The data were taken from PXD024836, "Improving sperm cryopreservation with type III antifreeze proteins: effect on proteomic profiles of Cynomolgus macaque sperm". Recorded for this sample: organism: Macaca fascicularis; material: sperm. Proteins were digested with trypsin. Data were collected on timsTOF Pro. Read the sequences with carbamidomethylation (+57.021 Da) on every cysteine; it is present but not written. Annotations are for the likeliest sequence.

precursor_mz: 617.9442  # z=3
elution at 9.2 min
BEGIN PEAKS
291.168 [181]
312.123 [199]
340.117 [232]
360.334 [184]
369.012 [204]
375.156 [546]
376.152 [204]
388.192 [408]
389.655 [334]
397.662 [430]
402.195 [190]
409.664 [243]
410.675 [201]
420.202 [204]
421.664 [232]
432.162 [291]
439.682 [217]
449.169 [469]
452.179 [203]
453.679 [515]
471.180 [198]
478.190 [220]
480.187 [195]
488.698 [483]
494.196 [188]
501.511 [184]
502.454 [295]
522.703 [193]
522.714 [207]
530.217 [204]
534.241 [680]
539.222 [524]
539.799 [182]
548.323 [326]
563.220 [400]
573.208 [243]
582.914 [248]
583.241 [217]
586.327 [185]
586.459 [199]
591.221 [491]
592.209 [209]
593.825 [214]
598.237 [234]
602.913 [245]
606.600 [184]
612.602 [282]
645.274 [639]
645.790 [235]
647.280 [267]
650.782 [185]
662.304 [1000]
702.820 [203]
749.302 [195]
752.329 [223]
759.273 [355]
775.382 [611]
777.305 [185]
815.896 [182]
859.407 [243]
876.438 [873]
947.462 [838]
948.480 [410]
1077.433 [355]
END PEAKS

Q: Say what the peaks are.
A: y3 +SGK 291.17 | y4 +E 420.20 | y5 +N 534.24 | y6 +Q 662.30 | y7 +L 775.38 | y7(2+) 388.19 | y8 +T 876.44 | y9 +A 947.46 | b3 +SDH 340.12 | b5 +HN 591.22 | b6 +W 777.31 | b8(2+) +QA 488.70 | b9 +T 1077.43 | b9(2+) 539.22 | y4-H2O 402.20 | y6-NH3 645.27 | y8-NH3 859.41 | b5-H2O 573.21 | b6-H2O 759.27 | b8-NH3(2+) 480.19 | b9-H2O(2+) 530.22 | b11-H2O(2+) 650.78 | a3 312.12 | a6 749.30

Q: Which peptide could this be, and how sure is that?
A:
1) SDHHNWQATLQNESGK (high, 99%)

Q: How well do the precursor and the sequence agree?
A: Error in ppm: -10.1 (calculated m/z 617.9505).